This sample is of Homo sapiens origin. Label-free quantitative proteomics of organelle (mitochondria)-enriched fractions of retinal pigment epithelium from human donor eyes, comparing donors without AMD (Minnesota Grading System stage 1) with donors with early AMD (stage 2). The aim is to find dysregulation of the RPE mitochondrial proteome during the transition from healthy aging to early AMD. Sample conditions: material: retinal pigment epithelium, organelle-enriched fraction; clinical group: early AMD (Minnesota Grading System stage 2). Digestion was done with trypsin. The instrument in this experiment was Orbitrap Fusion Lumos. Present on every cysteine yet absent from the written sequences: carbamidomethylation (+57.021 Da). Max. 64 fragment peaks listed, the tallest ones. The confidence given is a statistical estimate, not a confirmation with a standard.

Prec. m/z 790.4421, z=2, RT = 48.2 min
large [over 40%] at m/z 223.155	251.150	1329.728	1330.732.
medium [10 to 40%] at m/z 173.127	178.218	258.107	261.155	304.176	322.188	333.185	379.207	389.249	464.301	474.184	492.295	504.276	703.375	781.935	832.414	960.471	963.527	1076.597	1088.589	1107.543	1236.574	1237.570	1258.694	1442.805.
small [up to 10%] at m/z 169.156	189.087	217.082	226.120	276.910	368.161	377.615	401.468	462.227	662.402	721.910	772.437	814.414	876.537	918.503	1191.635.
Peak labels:
b2: 251.150
a2: 223.155
y13 M+1: 1330.732
y13: 1329.728
b3-H2O: 304.176
y2: 261.155
y10: 1088.589
p-NH3(2+): 781.935
y12: 1258.694
y3: 389.249
y4: 504.276
b5: 492.295
b10: 963.527
b11: 1076.597
b4: 379.207
y14: 1442.805
b3: 322.188
y14(2+): 721.910
b7: 662.402
b12: 1191.635
y8: 918.503
Peptide candidates: {"HLAGLGLTEAIDKNK": 0.99}
Molecular formula: C69H118N20O22 | Precursor error: -2.1 ppm | Explained intensity: 66% | Bond coverage: 10 of 14 | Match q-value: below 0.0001 | Neutral mass: 1578.870 Da
Another precursor seems to contribute: SEQEFQEQLESAR/2 at m/z 790.86, with b2 217.082, y3 333.185, y4 462.227, b4 474.184, y6 703.375, y7 832.414, y8 960.471, y9 1107.543, y10 1236.574